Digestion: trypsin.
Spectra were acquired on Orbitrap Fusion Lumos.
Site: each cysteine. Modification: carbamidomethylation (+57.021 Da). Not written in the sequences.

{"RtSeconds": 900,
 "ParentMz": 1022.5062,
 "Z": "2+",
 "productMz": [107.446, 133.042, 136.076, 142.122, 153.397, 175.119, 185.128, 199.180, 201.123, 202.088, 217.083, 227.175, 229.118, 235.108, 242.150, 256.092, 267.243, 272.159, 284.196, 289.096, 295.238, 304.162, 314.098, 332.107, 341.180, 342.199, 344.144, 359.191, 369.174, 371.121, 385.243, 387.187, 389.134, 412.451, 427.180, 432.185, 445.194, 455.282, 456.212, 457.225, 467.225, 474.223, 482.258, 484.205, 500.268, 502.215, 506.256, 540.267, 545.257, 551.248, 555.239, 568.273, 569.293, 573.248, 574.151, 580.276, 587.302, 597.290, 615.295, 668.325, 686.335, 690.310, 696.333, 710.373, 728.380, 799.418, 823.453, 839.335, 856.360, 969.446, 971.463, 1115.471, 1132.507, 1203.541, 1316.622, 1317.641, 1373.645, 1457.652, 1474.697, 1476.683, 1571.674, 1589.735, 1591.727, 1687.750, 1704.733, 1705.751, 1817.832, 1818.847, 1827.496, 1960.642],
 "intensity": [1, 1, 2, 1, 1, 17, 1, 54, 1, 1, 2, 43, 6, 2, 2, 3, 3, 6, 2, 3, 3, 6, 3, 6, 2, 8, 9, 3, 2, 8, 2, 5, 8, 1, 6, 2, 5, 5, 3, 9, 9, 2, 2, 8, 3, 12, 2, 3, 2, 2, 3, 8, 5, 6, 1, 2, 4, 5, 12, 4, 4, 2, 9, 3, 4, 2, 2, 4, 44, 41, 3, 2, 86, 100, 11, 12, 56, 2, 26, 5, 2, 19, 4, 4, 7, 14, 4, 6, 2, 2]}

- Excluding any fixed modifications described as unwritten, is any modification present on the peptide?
  No, none to report.

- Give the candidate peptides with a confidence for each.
  - ILLDDTGLAYICQTYER	secure

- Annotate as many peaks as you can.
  {"175.119": "y1", "304.162": "y2", "467.225": "y3", "568.273": "y4", "696.333": "y5", "856.360": "y6", "969.446": "y7", "1132.507": "y8", "1203.541": "y9", "1316.622": "y10", "1373.645": "y11", "1474.697": "y12", "1589.735": "y13", "1704.733": "y14", "1817.832": "y15", "227.175": "b2", "455.282": "b4", "728.380": "b7", "551.248": "y4-NH3", "839.335": "y6-NH3", "1115.471": "y8-NH3", "1457.652": "y12-NH3", "710.373": "b7-H2O", "823.453": "b8-H2O", "199.180": "a2", "185.128": "int LA", "201.123": "int LD-CO", "217.083": "int DT", "229.118": "int LD", "235.108": "int AY", "242.150": "int GLA", "272.159": "int TGL", "289.096": "int CQ", "314.098": "int DDT-H2O", "332.107": "int DDT", "342.199": "int LLD", "344.144": "int LDD", "387.187": "int DTGL", "445.194": "int LDDT", "457.225": "int LLDD", "133.042": "Imm-C(cam)", "136.076": "Imm-Y", "1818.847": "y15 isotope"}

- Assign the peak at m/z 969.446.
  Peak m/z 969.446 -> y7: the last 7 residues (ICQTYER), charge 1+.

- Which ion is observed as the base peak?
  m/z 1203.541: y9, the last 9 residues (AYICQTYER), charge 1+.

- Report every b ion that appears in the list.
  b2, b4 and b7.

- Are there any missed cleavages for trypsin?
  No, none.